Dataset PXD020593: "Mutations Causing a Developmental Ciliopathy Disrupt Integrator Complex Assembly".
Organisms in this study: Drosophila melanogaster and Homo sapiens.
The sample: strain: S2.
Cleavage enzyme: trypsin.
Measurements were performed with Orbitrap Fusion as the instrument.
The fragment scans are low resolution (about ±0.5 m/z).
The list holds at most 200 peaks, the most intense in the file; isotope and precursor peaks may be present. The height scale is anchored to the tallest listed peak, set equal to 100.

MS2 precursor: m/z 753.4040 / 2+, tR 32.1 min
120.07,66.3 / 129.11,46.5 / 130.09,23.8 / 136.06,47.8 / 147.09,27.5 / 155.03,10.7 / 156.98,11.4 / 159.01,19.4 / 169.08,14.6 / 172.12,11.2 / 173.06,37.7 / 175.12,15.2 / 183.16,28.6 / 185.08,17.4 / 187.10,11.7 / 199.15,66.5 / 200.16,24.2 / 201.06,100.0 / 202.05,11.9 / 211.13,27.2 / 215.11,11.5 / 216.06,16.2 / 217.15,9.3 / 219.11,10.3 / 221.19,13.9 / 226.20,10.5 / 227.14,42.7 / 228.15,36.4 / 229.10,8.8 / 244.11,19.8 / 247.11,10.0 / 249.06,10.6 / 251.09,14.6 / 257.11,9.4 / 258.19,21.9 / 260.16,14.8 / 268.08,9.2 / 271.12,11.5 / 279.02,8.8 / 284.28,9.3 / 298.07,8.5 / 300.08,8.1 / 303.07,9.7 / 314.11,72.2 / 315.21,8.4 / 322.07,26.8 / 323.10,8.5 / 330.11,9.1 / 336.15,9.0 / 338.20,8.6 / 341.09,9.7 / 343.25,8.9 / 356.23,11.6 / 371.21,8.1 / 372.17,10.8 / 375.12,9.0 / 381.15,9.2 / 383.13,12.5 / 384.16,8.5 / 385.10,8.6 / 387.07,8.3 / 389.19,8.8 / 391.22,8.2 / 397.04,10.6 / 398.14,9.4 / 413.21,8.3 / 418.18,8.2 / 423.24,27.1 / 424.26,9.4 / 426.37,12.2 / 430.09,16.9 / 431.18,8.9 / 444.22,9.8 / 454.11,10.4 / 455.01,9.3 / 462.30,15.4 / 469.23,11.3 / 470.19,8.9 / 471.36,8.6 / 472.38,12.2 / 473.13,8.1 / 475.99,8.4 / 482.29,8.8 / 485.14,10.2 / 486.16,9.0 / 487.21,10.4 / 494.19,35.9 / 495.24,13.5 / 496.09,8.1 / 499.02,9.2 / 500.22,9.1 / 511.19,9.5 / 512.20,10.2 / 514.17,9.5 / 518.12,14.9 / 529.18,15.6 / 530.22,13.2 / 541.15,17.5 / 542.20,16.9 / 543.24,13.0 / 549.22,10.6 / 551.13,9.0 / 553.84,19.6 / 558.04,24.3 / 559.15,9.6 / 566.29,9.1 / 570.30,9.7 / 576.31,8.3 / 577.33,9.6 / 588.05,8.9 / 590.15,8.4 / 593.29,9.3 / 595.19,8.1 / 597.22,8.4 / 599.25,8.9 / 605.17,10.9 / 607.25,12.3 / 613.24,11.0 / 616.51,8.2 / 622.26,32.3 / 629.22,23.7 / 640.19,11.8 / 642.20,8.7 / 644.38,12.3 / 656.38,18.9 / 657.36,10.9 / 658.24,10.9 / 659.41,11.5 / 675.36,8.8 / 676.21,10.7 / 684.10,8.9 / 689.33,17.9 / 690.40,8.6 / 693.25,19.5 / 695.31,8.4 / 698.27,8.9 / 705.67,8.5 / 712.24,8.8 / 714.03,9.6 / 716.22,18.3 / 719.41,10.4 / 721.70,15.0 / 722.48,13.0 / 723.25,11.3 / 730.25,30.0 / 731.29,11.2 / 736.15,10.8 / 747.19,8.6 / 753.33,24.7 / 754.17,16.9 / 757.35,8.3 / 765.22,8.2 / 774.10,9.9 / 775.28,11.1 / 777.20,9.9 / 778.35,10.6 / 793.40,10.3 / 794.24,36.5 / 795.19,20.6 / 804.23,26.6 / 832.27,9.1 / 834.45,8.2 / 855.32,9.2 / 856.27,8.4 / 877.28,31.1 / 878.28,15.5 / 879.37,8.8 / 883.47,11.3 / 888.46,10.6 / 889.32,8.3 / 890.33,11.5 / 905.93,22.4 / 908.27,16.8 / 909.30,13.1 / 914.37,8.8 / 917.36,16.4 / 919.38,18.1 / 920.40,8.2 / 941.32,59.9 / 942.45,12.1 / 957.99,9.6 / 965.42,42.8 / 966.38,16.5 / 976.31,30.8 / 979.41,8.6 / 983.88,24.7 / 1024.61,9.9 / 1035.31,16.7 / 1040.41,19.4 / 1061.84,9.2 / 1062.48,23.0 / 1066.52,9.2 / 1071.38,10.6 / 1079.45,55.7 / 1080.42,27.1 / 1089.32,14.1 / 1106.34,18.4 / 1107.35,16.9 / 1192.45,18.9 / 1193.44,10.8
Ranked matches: {"AELLNGWDLAYLK": "confident"}
Molecular formula: C71H108N16O20
Calculated monoisotopic mass: 1504.7926 Da
Explained intensity: 20%
Bonds covered: 9 of 12
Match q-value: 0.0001
Neutral mass: 1504.793 Da
Order not shown by the fragments: A1-E2, G6-D8
Ion assignments: 129.11 is y1-H2O | 136.06 is imm Y | 147.09 is y1 | 159.01 is imm W | 173.06 is a2 | 201.06 is b2 | 260.16 is y2 | 314.11 is b3 | 423.24 is y3 | 424.26 is y3 isotope | 494.19 is y4 | 495.24 is y4 isotope | 541.15 is b5 | 607.25 is y5 | 965.42 is y8 | 966.38 is y8 isotope | 1079.45 is y9 | 1080.42 is y9 isotope